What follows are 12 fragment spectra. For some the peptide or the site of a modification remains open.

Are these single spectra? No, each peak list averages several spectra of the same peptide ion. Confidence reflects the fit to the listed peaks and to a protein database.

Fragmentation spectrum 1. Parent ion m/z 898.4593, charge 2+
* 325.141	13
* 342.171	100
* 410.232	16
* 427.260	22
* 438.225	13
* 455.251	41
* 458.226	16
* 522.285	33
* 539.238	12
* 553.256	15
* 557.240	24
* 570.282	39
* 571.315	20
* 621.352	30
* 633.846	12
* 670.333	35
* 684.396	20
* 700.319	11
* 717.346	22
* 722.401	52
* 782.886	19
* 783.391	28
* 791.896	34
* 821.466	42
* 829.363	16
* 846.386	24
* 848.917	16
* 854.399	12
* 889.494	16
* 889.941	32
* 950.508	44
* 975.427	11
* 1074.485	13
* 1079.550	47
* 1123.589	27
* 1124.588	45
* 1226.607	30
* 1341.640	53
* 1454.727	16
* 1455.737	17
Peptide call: VNQIDFEEVTVDLFK
ID confidence: 99%
Fragment ions:
* 325.141	13 "b(3)-NH3"
* 342.171	100 "b(3)"
* 410.232	16 "unknown"
* 427.260	22 "a(4)"
* 438.225	13 "b(4)-NH3"
* 455.251	41 "b(4)"
* 458.226	16 "unknown"
* 522.285	33 "y(4)"
* 539.238	12 "unknown"
* 553.256	15 "b(5)-NH3"
* 557.240	24 "unknown"
* 570.282	39 "b(5)"
* 571.315	20 "unknown"
* 621.352	30 "y(5)"
* 633.846	12 "unknown"
* 670.333	35 "unknown"
* 684.396	20 "unknown"
* 700.319	11 "b(6)-NH3"
* 717.346	22 "b(6)"
* 722.401	52 "y(6)"
* 782.886	19 "y(13)-H2O 2+"
* 783.391	28 "y(13)-NH3 2+"
* 791.896	34 "y(13) 2+"
* 821.466	42 "y(7)"
* 829.363	16 "b(7)-NH3"
* 846.386	24 "b(7)"
* 848.917	16 "y(14) 2+"
* 854.399	12 "unknown"
* 889.494	16 "unknown"
* 889.941	32 "prec-NH3 2+"
* 950.508	44 "y(8)"
* 975.427	11 "b(8)"
* 1074.485	13 "b(9)"
* 1079.550	47 "y(9)"
* 1123.589	27 "unknown"
* 1124.588	45 "unknown"
* 1226.607	30 "y(10)"
* 1341.640	53 "y(11)"
* 1454.727	16 "y(12)"
* 1455.737	17 "y(12) iso1"

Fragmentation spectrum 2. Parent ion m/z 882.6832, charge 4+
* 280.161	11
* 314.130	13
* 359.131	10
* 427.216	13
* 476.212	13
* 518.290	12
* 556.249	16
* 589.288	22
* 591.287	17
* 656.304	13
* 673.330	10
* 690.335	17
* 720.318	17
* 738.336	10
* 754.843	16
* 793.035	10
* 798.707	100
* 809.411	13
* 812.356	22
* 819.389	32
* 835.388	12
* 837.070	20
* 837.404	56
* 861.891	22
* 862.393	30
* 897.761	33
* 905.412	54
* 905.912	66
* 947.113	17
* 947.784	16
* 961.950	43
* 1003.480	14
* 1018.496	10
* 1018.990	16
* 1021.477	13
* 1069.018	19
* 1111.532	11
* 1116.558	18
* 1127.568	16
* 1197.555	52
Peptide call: VNFDITFPSIPC(+57.02)TLLSVDTTDISGEQHHDIR
ID confidence: 90%
Fragment ions:
* 280.161	11 "unknown"
* 314.130	13 "unknown"
* 359.131	10 "int(PC(+57.02)T)"
* 427.216	13 "unknown"
* 476.212	13 "b(4)"
* 518.290	12 "unknown"
* 556.249	16 "unknown"
* 589.288	22 "b(5)"
* 591.287	17 "unknown"
* 656.304	13 "int(PSIPC(+57.02)T)"
* 673.330	10 "unknown"
* 690.335	17 "b(6)"
* 720.318	17 "unknown"
* 738.336	10 "unknown"
* 754.843	16 "y(13) 2+"
* 793.035	10 "unknown"
* 798.707	100 "y(21) 3+"
* 809.411	13 "a(7)"
* 812.356	22 "y(14) 2+"
* 819.389	32 "b(7)-H2O"
* 835.388	12 "unknown"
* 837.070	20 "unknown"
* 837.404	56 "b(7)"
* 861.891	22 "y(15) 2+"
* 862.393	30 "y(15) 2+ iso1"
* 897.761	33 "y(24) 3+"
* 905.412	54 "y(16) 2+"
* 905.912	66 "y(16) 2+ iso1"
* 947.113	17 "unknown"
* 947.784	16 "unknown"
* 961.950	43 "y(17) 2+"
* 1003.480	14 "b(9)-H2O"
* 1018.496	10 "y(18) 2+"
* 1018.990	16 "y(18) 2+ iso1"
* 1021.477	13 "b(9)"
* 1069.018	19 "y(19) 2+"
* 1111.532	11 "unknown"
* 1116.558	18 "b(10)-H2O"
* 1127.568	16 "unknown"
* 1197.555	52 "y(21) 2+"

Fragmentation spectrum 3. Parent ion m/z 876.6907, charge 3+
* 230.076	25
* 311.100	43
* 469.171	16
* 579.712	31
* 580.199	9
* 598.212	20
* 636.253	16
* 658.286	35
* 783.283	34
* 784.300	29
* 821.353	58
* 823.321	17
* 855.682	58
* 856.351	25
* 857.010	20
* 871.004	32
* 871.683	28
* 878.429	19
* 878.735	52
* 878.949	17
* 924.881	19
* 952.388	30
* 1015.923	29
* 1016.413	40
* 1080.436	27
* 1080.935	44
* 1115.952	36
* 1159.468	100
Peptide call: YM(+15.99)SAEGQYTEEELEMYMENHK
ID confidence: 90%
Fragment ions:
* 230.076	25 "unknown"
* 311.100	43 "b(2)"
* 469.171	16 "b(4)"
* 579.712	31 "unknown"
* 580.199	9 "b(5)-H2O"
* 598.212	20 "b(5)"
* 636.253	16 "unknown"
* 658.286	35 "y(5)"
* 783.283	34 "b(7)"
* 784.300	29 "b(7) iso1"
* 821.353	58 "y(6)"
* 823.321	17 "unknown"
* 855.682	58 "unknown"
* 856.351	25 "unknown"
* 857.010	20 "unknown"
* 871.004	32 "prec-NH3 3+"
* 871.683	28 "unknown"
* 878.429	19 "unknown"
* 878.735	52 "unknown"
* 878.949	17 "unknown"
* 924.881	19 "unknown"
* 952.388	30 "y(7)"
* 1015.923	29 "y(16) 2+"
* 1016.413	40 "y(16) 2+ iso1"
* 1080.436	27 "y(17) 2+"
* 1080.935	44 "y(17) 2+ iso1"
* 1115.952	36 "y(18) 2+"
* 1159.468	100 "y(19) 2+"

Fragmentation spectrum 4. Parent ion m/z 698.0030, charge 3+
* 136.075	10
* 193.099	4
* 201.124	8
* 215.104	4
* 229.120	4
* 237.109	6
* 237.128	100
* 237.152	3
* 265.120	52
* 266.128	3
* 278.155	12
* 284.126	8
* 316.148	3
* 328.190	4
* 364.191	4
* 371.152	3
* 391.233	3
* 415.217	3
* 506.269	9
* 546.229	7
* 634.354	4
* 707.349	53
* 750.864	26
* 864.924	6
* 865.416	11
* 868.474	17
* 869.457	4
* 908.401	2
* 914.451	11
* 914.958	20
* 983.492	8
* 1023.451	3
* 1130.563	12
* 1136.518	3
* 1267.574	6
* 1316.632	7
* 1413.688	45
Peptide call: TYVDLSPGEFDSFKDIMK
ID confidence: 99%
Fragment ions:
* 136.075	10 "Y immonium"
* 193.099	4 "unknown"
* 201.124	8 "int(LS)"
* 215.104	4 "int(VD)"
* 229.120	4 "int(DL)"
* 237.109	6 "unknown"
* 237.128	100 "a(2)"
* 237.152	3 "unknown"
* 265.120	52 "b(2)"
* 266.128	3 "b(2) iso1"
* 278.155	12 "y(2)"
* 284.126	8 "int(PGE)"
* 316.148	3 "int(DLS)"
* 328.190	4 "int(VDL)"
* 364.191	4 "b(3)"
* 371.152	3 "unknown"
* 391.233	3 "y(3)"
* 415.217	3 "int(VDLS)"
* 506.269	9 "y(4)"
* 546.229	7 "int(PGEFD)"
* 634.354	4 "y(5)"
* 707.349	53 "y(12) 2+"
* 750.864	26 "y(13) 2+"
* 864.924	6 "y(15) 2+"
* 865.416	11 "y(15) 2+ iso1"
* 868.474	17 "y(7)"
* 869.457	4 "unknown"
* 908.401	2 "unknown"
* 914.451	11 "y(16) 2+"
* 914.958	20 "y(16) 2+ iso1"
* 983.492	8 "y(8)"
* 1023.451	3 "unknown"
* 1130.563	12 "y(9)"
* 1136.518	3 "unknown"
* 1267.574	6 "unknown"
* 1316.632	7 "y(11)"
* 1413.688	45 "y(12)"

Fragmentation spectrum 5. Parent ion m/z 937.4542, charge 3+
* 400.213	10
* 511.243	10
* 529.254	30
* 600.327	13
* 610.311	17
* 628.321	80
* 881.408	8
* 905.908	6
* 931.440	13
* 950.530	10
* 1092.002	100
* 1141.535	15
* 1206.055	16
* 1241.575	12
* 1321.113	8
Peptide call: VAGTAEVPYLADENADEDPDLHITVR
ID confidence: 60%
Fragment ions:
* 400.213	10 "b(5)"
* 511.243	10 "b(6)-H2O"
* 529.254	30 "b(6)"
* 600.327	13 "a(7)"
* 610.311	17 "b(7)-H2O"
* 628.321	80 "b(7)"
* 881.408	8 "unknown"
* 905.908	6 "unknown"
* 931.440	13 "prec-H2O 3+"
* 950.530	10 "y(8)"
* 1092.002	100 "y(19) 2+"
* 1141.535	15 "y(20) 2+"
* 1206.055	16 "y(21) 2+"
* 1241.575	12 "y(22) 2+"
* 1321.113	8 "unknown"

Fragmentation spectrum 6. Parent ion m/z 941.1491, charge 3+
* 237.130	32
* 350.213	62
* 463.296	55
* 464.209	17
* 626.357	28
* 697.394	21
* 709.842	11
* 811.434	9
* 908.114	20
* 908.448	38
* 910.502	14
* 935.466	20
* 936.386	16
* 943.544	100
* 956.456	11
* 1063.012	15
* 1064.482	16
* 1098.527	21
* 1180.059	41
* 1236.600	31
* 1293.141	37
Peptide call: VHLIYANVTYEDILLKDELDDMAK
ID confidence: 90%
Fragment ions:
* 237.130	32 "b(2)"
* 350.213	62 "b(3)"
* 463.296	55 "b(4)"
* 464.209	17 "y(4)"
* 626.357	28 "b(5)"
* 697.394	21 "b(6)"
* 709.842	11 "b(12) 2+"
* 811.434	9 "b(7)"
* 908.114	20 "y(23) 3+"
* 908.448	38 "y(23) 3+ iso1"
* 910.502	14 "b(8)"
* 935.466	20 "prec-NH3 3+"
* 936.386	16 "y(8)"
* 943.544	100 "unknown"
* 956.456	11 "y(16) 2+"
* 1063.012	15 "y(18) 2+"
* 1064.482	16 "y(9)"
* 1098.527	21 "y(19) 2+"
* 1180.059	41 "y(20) 2+"
* 1236.600	31 "y(21) 2+"
* 1293.141	37 "y(22) 2+"

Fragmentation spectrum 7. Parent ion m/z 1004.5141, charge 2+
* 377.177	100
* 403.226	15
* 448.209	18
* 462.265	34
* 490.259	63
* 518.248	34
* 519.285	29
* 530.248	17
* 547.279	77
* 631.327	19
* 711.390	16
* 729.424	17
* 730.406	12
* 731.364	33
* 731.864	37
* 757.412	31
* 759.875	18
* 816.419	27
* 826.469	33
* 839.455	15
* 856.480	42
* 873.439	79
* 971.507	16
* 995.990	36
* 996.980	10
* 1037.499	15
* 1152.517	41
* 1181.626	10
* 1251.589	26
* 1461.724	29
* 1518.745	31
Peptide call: YVNLGPIVDFC(+57.02)VIDLDR
ID confidence: 99%
Fragment ions:
* 377.177	100 "b(3)"
* 403.226	15 "y(3)"
* 448.209	18 "unknown"
* 462.265	34 "a(4)"
* 490.259	63 "b(4)"
* 518.248	34 "y(4)"
* 519.285	29 "a(5)"
* 530.248	17 "b(5)-NH3"
* 547.279	77 "b(5)"
* 631.327	19 "y(5)"
* 711.390	16 "unknown"
* 729.424	17 "a(7)"
* 730.406	12 "y(6)"
* 731.364	33 "y(12) 2+"
* 731.864	37 "y(12) 2+ iso1"
* 757.412	31 "b(7)"
* 759.875	18 "y(13) 2+"
* 816.419	27 "y(14) 2+"
* 826.469	33 "unknown"
* 839.455	15 "b(8)-NH3"
* 856.480	42 "b(8)"
* 873.439	79 "y(15) 2+"
* 971.507	16 "b(9)"
* 995.990	36 "prec-NH3 2+"
* 996.980	10 "unknown"
* 1037.499	15 "y(8)"
* 1152.517	41 "y(9)"
* 1181.626	10 "unknown"
* 1251.589	26 "y(10)"
* 1461.724	29 "y(12)"
* 1518.745	31 "y(13)"

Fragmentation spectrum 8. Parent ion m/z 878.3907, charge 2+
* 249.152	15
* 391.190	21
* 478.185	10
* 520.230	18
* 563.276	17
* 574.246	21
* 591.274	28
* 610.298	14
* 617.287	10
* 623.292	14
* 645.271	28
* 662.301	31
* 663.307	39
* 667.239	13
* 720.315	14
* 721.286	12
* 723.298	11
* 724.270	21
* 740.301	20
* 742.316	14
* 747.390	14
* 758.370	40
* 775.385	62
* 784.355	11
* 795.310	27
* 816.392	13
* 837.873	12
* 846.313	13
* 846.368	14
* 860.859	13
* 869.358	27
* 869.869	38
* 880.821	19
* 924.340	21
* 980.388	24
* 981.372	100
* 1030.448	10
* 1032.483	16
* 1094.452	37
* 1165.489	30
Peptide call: YLNEAALGEAN(+0.98)EDAM(+15.99)K
ID confidence: 99%
Fragment ions:
* 249.152	15 "a(2)"
* 391.190	21 "b(3)"
* 478.185	10 "unknown"
* 520.230	18 "b(4)"
* 563.276	17 "a(5)"
* 574.246	21 "b(5)-NH3"
* 591.274	28 "b(5)"
* 610.298	14 "unknown"
* 617.287	10 "unknown"
* 623.292	14 "unknown"
* 645.271	28 "b(6)-NH3"
* 662.301	31 "b(6)"
* 663.307	39 "unknown"
* 667.239	13 "unknown"
* 720.315	14 "unknown"
* 721.286	12 "unknown"
* 723.298	11 "unknown"
* 724.270	21 "y(6)"
* 740.301	20 "y(14) 2+"
* 742.316	14 "unknown"
* 747.390	14 "a(7)"
* 758.370	40 "b(7)-NH3"
* 775.385	62 "b(7)"
* 784.355	11 "unknown"
* 795.310	27 "y(7)"
* 816.392	13 "unknown"
* 837.873	12 "unknown"
* 846.313	13 "unknown"
* 846.368	14 "prec-CH4SO 2+"
* 860.859	13 "unknown"
* 869.358	27 "prec-H2O 2+"
* 869.869	38 "prec-NH3 2+"
* 880.821	19 "unknown"
* 924.340	21 "y(8)"
* 980.388	24 "unknown"
* 981.372	100 "y(9)"
* 1030.448	10 "y(10)-CH4SO"
* 1032.483	16 "b(10)"
* 1094.452	37 "y(10)"
* 1165.489	30 "y(11)"

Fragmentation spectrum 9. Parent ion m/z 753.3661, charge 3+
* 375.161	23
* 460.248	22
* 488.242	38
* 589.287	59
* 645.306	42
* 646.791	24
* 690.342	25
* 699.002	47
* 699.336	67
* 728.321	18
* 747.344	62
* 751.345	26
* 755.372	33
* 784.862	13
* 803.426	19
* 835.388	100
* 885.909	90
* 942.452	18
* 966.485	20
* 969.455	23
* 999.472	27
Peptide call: YPNITPAPDAHDYLNSSINR
ID confidence: 90%
Fragment ions:
* 375.161	23 "b(3)"
* 460.248	22 "a(4)"
* 488.242	38 "b(4)"
* 589.287	59 "b(5)"
* 645.306	42 "y(11) 2+"
* 646.791	24 "b(12) 2+"
* 690.342	25 "y(6)"
* 699.002	47 "y(19) 3+"
* 699.336	67 "y(19) 3+ iso1"
* 728.321	18 "b(13) 2+"
* 747.344	62 "unknown"
* 751.345	26 "y(13) 2+"
* 755.372	33 "unknown"
* 784.862	13 "b(14) 2+"
* 803.426	19 "y(7)"
* 835.388	100 "y(15) 2+"
* 885.909	90 "y(16) 2+"
* 942.452	18 "y(17) 2+"
* 966.485	20 "y(8)"
* 969.455	23 "b(9)"
* 999.472	27 "y(18) 2+"

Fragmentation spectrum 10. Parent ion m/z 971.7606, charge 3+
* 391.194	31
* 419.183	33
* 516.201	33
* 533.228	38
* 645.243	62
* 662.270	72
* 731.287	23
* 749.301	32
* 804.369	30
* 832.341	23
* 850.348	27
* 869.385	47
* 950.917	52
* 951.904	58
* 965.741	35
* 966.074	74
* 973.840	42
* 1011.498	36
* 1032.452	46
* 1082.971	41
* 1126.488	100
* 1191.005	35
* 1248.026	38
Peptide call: VGDFNESTYYMEGNTGHPVFETAYGK
ID confidence: 90%
Fragment ions:
* 391.194	31 "a(4)"
* 419.183	33 "b(4)"
* 516.201	33 "b(5)-NH3"
* 533.228	38 "b(5)"
* 645.243	62 "b(6)-NH3"
* 662.270	72 "b(6)"
* 731.287	23 "b(7)-H2O"
* 749.301	32 "b(7)"
* 804.369	30 "unknown"
* 832.341	23 "b(8)-H2O"
* 850.348	27 "b(8)"
* 869.385	47 "y(16) 2+"
* 950.917	52 "y(17) 2+"
* 951.904	58 "unknown"
* 965.741	35 "prec-H2O 3+"
* 966.074	74 "prec-NH3 3+"
* 973.840	42 "unknown"
* 1011.498	36 "y(9)"
* 1032.452	46 "y(18) 2+"
* 1082.971	41 "y(19) 2+"
* 1126.488	100 "y(20) 2+"
* 1191.005	35 "y(21) 2+"
* 1248.026	38 "y(22) 2+"

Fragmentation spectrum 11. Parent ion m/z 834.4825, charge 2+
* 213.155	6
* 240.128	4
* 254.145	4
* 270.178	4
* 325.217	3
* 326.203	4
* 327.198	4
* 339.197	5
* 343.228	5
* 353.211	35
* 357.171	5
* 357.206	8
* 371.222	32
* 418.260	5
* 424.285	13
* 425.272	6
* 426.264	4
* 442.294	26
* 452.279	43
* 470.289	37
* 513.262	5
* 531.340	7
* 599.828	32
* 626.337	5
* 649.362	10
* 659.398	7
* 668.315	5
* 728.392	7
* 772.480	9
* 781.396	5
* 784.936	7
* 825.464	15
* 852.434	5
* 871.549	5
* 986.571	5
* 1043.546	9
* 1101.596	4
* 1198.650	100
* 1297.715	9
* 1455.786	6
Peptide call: VLGTVPDDVLQLASLK
ID confidence: 99%
Fragment ions:
* 213.155	6 "b(2)"
* 240.128	4 "unknown"
* 254.145	4 "unknown"
* 270.178	4 "b(3)"
* 325.217	3 "unknown"
* 326.203	4 "unknown"
* 327.198	4 "unknown"
* 339.197	5 "unknown"
* 343.228	5 "a(4)"
* 353.211	35 "b(4)-H2O"
* 357.171	5 "unknown"
* 357.206	8 "unknown"
* 371.222	32 "b(4)"
* 418.260	5 "y(4)"
* 424.285	13 "unknown"
* 425.272	6 "unknown"
* 426.264	4 "int(LQLA)"
* 442.294	26 "a(5)"
* 452.279	43 "b(5)-H2O"
* 470.289	37 "b(5)"
* 513.262	5 "unknown"
* 531.340	7 "y(5)"
* 599.828	32 "y(11) 2+"
* 626.337	5 "unknown"
* 649.362	10 "y(12) 2+"
* 659.398	7 "y(6)"
* 668.315	5 "int(PDDVLQ)"
* 728.392	7 "y(14) 2+"
* 772.480	9 "y(7)"
* 781.396	5 "unknown"
* 784.936	7 "y(15) 2+"
* 825.464	15 "prec-H2O 2+"
* 852.434	5 "unknown"
* 871.549	5 "y(8)"
* 986.571	5 "y(9)"
* 1043.546	9 "unknown"
* 1101.596	4 "y(10)"
* 1198.650	100 "y(11)"
* 1297.715	9 "y(12)"
* 1455.786	6 "y(14)"

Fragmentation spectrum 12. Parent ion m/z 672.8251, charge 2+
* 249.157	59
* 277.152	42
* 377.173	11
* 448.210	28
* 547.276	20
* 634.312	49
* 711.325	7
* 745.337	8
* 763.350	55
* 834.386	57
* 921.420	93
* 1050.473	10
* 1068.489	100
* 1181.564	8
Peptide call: YLFSAESVASDR
ID confidence: 99%
Fragment ions:
* 249.157	59 "a(2)"
* 277.152	42 "b(2)"
* 377.173	11 "y(3)"
* 448.210	28 "y(4)"
* 547.276	20 "y(5)"
* 634.312	49 "y(6)"
* 711.325	7 "b(6)"
* 745.337	8 "y(7)-H2O"
* 763.350	55 "y(7)"
* 834.386	57 "y(8)"
* 921.420	93 "y(9)"
* 1050.473	10 "y(10)-H2O"
* 1068.489	100 "y(10)"
* 1181.564	8 "y(11)"

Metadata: Origin (species): Zea mays. Frag. method: CID.